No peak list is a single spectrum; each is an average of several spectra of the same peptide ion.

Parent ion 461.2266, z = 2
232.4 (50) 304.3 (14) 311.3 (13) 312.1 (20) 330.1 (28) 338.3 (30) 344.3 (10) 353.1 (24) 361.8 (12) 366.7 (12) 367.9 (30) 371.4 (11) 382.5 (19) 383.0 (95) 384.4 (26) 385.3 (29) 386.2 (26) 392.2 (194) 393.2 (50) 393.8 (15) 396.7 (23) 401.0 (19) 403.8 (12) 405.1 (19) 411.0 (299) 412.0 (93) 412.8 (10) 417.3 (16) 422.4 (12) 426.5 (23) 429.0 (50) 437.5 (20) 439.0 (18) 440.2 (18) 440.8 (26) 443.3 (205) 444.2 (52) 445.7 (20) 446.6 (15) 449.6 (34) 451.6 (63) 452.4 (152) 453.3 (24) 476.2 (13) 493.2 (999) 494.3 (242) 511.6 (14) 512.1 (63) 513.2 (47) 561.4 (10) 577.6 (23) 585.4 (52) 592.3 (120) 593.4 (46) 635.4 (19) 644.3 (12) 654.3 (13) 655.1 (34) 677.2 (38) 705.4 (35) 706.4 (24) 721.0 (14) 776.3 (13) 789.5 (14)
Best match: ESLVTC[Carbamidomethyl]GR [confident, 99%]
Elemental formula: C36H64N12O14S | Calculated monoisotopic mass: 920.4386 Da | Stretches of unproven order: C6-R8
Peak labels: y_3 = 392.2 | y_4 = 493.2 | y_5 = 592.3 | y_6 = 705.4 | y_7++ = 396.7 | b_3 = 330.1 | p-H2O++ = 452.4 | y_3 isotope = 393.2 | y_4 isotope = 494.3 | y_5 isotope = 593.4

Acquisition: The sample was taken from Escherichia coli. Fragmentation: CID. Fragments were measured at unit resolution, so match them within 0.5 m/z.